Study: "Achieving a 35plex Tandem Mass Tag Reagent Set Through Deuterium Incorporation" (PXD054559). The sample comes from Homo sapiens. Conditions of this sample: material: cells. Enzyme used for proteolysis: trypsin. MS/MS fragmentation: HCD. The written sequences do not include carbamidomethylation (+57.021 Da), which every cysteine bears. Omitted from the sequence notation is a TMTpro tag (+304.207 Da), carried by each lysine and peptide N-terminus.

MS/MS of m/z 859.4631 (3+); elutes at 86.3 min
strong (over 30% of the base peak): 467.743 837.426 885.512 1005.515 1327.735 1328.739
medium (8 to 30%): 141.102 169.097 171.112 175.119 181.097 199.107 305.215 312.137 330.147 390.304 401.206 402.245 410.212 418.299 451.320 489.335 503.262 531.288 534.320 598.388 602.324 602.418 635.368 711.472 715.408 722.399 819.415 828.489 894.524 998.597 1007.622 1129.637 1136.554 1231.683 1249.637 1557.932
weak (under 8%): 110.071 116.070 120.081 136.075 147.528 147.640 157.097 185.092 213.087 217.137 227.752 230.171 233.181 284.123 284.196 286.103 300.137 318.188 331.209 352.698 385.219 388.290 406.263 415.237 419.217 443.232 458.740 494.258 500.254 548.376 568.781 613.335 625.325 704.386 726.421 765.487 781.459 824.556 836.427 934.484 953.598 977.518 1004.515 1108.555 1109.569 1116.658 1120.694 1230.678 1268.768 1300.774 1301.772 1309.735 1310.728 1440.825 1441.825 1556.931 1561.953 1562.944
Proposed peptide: TQTSDPAMLPTMIGLLAEAGVR
Confidence: 99%
Also possible: none
Theoretical neutral mass: 2575.3674 Da; Backbone bonds with an ion: 20 of 21; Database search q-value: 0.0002; From protein: D-3-phosphoglycerate dehydrogenase (PHGDH, O43175); Position in protein: 470-491; Taxon: Homo sapiens; Measured neutral mass: 2575.367 Da
Interpreted peaks:
141.102	int PA-CO
157.097	int GV
169.097	int PA
171.112	int IG
175.119	y1
181.097	int PT-H2O
185.092	int DP-CO
199.107	int PT
213.087	int DP
284.123	int DPA
284.196	int IGL
300.137	int PAM
305.215	cleaved tag
312.137	int PTM-H2O
330.147	int PTM
331.209	y3
385.219	y4-NH3
402.245	y4
406.263	b1
415.237	int MIGL
443.232	int MLPT
500.254	int PTMIG
531.288	y5
534.320	b2
602.324	y6
613.335	int PTMIGL
635.368	b3
704.386	b4-H2O
715.408	y7
722.399	b4
819.415	b5-H2O
828.489	y8
837.426	b5
885.512	y9
934.484	b6
977.518	a7
998.597	y10
1005.515	b7
1108.555	a8
1129.637	y11
1136.554	b8
1230.678	y12
1231.683	y12 13C
1249.637	b9
1309.735	y13-H2O
1310.728	y13-H2O 13C
1327.735	y13
1328.739	y13 13C
1440.825	y14
1441.825	y14 13C